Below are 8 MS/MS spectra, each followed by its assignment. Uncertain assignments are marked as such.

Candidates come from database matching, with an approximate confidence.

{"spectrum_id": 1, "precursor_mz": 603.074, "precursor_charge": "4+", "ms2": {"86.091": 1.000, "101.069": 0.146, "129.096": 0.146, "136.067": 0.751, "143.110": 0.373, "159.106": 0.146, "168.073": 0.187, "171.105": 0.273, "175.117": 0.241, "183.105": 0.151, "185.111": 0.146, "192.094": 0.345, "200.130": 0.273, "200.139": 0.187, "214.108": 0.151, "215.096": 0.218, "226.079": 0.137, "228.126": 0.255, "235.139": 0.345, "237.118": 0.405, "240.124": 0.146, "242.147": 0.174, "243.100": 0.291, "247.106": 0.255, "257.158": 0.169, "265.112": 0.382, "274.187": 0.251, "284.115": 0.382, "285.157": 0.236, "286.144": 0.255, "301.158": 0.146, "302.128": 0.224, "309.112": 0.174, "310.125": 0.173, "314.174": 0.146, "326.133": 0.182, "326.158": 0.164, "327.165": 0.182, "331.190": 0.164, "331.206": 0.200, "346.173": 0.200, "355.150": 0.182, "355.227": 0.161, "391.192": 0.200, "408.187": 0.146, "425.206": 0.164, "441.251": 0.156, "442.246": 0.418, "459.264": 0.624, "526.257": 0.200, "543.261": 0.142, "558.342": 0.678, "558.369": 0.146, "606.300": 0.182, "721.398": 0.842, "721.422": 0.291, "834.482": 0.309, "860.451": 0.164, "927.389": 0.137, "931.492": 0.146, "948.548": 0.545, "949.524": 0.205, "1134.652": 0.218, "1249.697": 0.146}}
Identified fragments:
101.069  immonium Q
175.117  y1
242.147  int. GLA
247.106  b2-H2O
257.158  y2-NH3
274.187  y2
285.157  int. VQG
331.206  y3
346.173  b3-H2O
442.246  y4-NH3
459.264  y4
558.342  y5
606.300  b5
721.398  y6
834.482  y7
931.492  y8-NH3
Potential peptides:
1. YTVNQTIGLAVDSVNIYVQGVR (0.90)
Molecular formula: C107H173N29O34; Share of listed intensity explained: 30%; Bond coverage: 8 of 21; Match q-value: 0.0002

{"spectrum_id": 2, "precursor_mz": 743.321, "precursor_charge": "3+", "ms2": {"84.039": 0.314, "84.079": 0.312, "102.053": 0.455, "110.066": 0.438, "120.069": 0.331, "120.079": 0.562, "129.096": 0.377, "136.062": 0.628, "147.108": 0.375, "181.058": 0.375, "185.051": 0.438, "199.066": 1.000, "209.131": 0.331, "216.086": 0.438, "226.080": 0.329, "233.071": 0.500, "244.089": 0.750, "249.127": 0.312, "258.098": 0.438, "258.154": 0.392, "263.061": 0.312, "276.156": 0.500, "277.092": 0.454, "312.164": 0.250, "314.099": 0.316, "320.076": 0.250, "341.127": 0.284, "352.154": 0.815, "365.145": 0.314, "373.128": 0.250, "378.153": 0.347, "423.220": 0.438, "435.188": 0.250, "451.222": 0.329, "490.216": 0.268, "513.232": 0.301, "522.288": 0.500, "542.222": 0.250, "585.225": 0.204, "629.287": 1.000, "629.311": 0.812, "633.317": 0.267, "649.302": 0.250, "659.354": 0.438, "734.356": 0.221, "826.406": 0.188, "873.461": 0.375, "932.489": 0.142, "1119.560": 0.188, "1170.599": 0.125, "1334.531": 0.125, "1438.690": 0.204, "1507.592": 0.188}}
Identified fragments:
120.079  immonium F
226.080  b2-H2O
244.089  b2
276.156  y2
423.220  y3
522.288  y4
659.354  y5
873.461  y7
1119.560  y9
1438.690  y12
Potential peptides:
1. NEESSENGFDM(ox)VDVHVFEK (0.90)
Molecular formula: C94H138N24O37S; Share of listed intensity explained: 21%; Bond coverage: 8 of 18; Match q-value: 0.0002

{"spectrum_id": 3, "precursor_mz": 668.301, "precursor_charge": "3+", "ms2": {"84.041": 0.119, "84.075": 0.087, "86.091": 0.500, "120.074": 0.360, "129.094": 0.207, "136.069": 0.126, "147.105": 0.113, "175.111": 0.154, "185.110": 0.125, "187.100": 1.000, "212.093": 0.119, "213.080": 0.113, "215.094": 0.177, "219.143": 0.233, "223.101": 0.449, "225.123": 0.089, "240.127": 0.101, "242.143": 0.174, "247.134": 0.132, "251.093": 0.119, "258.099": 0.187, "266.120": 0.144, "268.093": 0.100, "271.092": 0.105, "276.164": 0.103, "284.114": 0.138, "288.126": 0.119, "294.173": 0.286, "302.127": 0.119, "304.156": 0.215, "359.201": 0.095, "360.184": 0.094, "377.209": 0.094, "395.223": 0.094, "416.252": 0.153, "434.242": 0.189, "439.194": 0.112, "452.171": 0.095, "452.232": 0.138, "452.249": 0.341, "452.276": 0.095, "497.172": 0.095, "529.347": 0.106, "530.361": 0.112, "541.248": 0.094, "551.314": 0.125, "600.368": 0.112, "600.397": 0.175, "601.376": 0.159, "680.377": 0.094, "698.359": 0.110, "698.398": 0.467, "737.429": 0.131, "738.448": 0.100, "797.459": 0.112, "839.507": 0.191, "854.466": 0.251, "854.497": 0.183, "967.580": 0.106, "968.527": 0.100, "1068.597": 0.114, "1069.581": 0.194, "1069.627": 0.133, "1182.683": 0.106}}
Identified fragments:
276.164  y5++
395.223  y3
434.242  y4-H2O
452.249  y4
551.314  y5
680.377  y6-H2O
698.398  y6
797.459  y7
854.466  y8
967.580  y9
Potential peptides:
1. DVS(ph)YMDSTGLGVFVGTFK (0.25)
2. DVSYMDS(ph)TGLGVFVGTFK (0.25)
3. DVSY(ph)MDSTGLGVFVGTFK (0.20)
4. DVSYMDST(ph)GLGVFVGTFK (0.20)
Same sequence; the site is what is uncertain.

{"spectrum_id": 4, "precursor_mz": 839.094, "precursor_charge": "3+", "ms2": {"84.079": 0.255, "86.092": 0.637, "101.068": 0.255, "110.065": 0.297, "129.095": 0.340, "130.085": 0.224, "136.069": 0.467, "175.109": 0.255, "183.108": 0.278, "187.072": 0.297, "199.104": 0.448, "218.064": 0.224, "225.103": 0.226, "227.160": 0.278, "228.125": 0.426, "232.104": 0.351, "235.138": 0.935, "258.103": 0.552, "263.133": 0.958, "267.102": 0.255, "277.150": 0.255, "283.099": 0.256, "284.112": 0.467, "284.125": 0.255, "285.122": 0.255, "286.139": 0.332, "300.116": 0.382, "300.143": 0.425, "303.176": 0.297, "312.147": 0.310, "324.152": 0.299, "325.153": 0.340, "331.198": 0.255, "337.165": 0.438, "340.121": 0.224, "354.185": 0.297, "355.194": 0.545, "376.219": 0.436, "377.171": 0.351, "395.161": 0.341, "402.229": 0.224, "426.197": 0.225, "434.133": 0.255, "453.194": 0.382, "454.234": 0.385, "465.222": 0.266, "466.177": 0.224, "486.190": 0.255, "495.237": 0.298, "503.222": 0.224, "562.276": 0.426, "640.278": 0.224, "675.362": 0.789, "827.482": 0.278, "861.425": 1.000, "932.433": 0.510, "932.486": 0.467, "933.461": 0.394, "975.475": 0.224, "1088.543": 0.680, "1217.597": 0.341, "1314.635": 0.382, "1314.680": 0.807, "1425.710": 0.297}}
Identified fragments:
263.133  b2
303.176  y3
376.219  b3
562.276  y5
675.362  b6
861.425  y8
1088.543  y11
1217.597  y12
1314.635  y13
Potential peptides:
1. VYILGEGNQVQPEGVAGELC(cam)VAGR (0.90)
Molecular formula: C108H175N31O36S; Share of listed intensity explained: 22%; Bond coverage: 9 of 23; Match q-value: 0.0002

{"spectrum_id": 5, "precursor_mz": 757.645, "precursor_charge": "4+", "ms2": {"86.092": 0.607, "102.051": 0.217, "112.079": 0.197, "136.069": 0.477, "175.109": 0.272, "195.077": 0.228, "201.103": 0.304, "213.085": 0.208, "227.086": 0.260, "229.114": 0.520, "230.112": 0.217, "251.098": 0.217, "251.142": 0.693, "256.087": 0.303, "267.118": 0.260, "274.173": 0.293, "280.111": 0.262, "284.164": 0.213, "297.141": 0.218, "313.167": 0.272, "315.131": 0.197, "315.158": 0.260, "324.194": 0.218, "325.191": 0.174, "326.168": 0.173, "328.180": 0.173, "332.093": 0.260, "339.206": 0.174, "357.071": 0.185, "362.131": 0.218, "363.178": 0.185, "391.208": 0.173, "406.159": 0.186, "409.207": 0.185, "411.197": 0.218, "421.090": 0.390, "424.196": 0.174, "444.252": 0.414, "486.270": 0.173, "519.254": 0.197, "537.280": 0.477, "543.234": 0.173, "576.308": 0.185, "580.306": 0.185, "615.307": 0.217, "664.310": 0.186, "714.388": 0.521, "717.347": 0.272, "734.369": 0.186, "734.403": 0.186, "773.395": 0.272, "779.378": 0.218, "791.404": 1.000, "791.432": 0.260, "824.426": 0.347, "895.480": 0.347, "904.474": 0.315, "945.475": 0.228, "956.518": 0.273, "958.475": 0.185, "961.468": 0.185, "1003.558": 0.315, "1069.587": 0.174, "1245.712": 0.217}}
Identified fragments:
391.208  b4-H2O
537.280  b5
576.308  y6
717.347  y8-NH3
734.369  y8
773.395  y9-H2O
791.404  y9
904.474  y10
1003.558  y11
Potential peptides:
1. LHSAQPTAGESYELDAIAAVVLGGTSLSGGR (0.60)
2. something unlisted (0.40)

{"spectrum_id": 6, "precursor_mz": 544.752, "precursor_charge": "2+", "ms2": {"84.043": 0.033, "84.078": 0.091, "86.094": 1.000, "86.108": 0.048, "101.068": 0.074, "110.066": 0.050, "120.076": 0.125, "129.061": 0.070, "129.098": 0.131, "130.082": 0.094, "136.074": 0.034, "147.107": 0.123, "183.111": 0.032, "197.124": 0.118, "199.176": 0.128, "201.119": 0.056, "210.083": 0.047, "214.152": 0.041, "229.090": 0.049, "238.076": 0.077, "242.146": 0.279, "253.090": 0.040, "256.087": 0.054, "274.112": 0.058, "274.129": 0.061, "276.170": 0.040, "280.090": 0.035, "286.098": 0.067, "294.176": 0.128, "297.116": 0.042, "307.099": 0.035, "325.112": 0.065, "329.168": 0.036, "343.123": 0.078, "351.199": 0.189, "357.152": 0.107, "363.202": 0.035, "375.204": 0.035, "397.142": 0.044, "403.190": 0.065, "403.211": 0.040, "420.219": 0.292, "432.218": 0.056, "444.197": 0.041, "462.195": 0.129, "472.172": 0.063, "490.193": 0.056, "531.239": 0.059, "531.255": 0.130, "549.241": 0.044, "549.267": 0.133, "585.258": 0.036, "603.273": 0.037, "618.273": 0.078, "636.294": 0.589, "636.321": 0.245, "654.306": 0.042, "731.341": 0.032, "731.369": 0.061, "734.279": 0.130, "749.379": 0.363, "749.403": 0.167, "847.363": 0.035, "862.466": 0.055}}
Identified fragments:
84.043  immonium E-H2O
86.094  immonium L/I
101.068  a2
214.152  a3
242.146  b3
276.170  y2-H2O
294.176  y2
351.199  y3
420.219  y4-H3PO4
549.267  y5-H3PO4
636.294  y6-H3PO4
734.279  y6
749.379  y7-H3PO4
847.363  y7
862.466  y8-H3PO4
Potential peptides:
1. GALLSES(ph)GFK (0.90)
2. GALLS(ph)ESGFK (0.05)
Same sequence; the site is what is uncertain.
Molecular formula: C45H74N11O18P; Share of listed intensity explained: 50%; Bond coverage: 4 of 9; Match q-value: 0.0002

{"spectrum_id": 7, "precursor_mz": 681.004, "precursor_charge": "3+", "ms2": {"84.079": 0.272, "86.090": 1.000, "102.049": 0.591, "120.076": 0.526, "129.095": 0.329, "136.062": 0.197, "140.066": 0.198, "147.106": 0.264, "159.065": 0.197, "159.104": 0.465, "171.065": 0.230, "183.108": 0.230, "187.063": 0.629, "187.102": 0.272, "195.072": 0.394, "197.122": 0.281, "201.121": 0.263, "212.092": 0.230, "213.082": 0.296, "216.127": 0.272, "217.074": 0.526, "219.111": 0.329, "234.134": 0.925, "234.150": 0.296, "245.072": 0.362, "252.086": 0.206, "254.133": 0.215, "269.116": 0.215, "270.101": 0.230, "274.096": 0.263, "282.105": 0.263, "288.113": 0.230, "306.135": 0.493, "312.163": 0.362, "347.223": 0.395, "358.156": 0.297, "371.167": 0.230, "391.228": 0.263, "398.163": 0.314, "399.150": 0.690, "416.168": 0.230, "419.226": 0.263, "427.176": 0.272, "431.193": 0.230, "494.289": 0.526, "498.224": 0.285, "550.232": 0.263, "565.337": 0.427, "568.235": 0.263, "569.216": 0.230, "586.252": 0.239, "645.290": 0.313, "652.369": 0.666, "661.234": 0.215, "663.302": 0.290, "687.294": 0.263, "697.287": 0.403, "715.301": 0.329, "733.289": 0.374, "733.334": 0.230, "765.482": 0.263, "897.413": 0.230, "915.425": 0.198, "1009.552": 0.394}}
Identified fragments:
84.079  immonium K-NH3
213.082  b2-NH3
269.116  b3-H2O
270.101  b3-NH3
347.223  y3
398.163  b4-H2O
399.150  b4-NH3
416.168  b4
494.289  y4
733.289  b7
Potential peptides:
1. QTGESTEISVDELSAFISK (0.90)
Molecular formula: C87H141N21O35; Share of listed intensity explained: 16%; Bond coverage: 4 of 18; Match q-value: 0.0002

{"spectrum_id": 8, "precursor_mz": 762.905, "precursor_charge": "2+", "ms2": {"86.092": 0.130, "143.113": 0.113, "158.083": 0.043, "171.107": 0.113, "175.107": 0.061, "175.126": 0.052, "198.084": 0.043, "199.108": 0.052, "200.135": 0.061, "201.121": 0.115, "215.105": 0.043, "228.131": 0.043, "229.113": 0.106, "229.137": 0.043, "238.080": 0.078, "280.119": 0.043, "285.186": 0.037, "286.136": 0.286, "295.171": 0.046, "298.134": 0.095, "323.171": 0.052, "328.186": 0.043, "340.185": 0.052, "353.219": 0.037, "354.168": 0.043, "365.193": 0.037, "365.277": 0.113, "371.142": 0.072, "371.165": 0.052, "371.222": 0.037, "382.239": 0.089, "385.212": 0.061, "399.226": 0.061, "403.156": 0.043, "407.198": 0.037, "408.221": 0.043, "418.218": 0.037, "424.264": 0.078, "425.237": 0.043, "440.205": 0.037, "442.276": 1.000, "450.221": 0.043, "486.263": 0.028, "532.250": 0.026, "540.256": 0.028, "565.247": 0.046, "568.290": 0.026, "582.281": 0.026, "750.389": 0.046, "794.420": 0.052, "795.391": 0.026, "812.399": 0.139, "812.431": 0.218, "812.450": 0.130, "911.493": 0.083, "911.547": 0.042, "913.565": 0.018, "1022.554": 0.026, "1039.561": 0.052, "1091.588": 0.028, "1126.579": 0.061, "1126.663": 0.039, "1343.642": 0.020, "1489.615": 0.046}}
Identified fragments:
286.136  b3
399.226  b4
442.276  y4
486.263  b5
794.420  y8-H2O
795.391  y8-NH3
812.431  y8
911.493  b9
1022.554  y10-NH3
1039.561  y10
1126.579  y11
Potential peptides:
1. GIDLSQVPTGDPLGR (0.90)
Molecular formula: C65H109N19O23; Share of listed intensity explained: 38%; Bond coverage: 6 of 14; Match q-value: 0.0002

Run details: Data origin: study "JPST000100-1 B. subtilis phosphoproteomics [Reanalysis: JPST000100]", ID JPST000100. In terms of species, the sample is from Bacillus subtilis. Recorded for this sample: extract: phosphopeptide enrichment. Digestion protease: trypsin. Spectra were acquired on TripleTOF 5600.